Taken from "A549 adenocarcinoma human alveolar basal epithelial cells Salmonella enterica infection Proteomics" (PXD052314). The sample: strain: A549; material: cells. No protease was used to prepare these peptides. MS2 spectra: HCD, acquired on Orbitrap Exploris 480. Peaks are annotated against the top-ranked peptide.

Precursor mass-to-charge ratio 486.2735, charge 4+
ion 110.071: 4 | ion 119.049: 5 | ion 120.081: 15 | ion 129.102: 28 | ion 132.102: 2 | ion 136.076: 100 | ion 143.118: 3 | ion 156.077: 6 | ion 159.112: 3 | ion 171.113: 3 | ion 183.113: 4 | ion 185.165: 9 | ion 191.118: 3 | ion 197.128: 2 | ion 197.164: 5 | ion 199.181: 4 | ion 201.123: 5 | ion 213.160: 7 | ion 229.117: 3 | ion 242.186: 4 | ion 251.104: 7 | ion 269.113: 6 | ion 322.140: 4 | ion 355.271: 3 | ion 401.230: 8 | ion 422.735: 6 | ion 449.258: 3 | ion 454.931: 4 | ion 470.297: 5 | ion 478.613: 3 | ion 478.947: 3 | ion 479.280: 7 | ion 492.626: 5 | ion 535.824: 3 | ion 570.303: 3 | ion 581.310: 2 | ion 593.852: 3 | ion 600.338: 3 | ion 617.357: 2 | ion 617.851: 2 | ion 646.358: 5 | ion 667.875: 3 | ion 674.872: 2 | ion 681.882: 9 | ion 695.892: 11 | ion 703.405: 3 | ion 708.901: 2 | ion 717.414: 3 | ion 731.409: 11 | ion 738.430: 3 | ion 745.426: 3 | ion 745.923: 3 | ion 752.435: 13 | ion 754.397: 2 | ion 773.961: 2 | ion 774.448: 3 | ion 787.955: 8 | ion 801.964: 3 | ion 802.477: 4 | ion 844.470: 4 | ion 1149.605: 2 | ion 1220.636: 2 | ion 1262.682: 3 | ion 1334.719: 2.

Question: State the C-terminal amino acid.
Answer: Serine (S)

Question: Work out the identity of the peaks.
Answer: 269.113 (y2), 242.186 (b2), 355.271 (b3), 470.297 (b4), 617.357 (b5), 646.358 (b11(2+)), 695.892 (b12(2+)), 752.435 (b13(2+)), 801.964 (b14(2+)), 251.104 (y2-H2O), 322.140 (y3-H2O), 600.338 (b5-NH3), 143.118 (internal VA-CO), 171.113 (internal VA), 185.165 (internal IV-CO), 201.123 (internal LD-CO), 213.160 (internal IV), 229.117 (internal LD), 120.081 (imm. F), 136.076 (imm. Y)

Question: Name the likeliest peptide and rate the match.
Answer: KLLDFCKSKDIVLVAYS [0.99]

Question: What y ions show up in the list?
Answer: y2.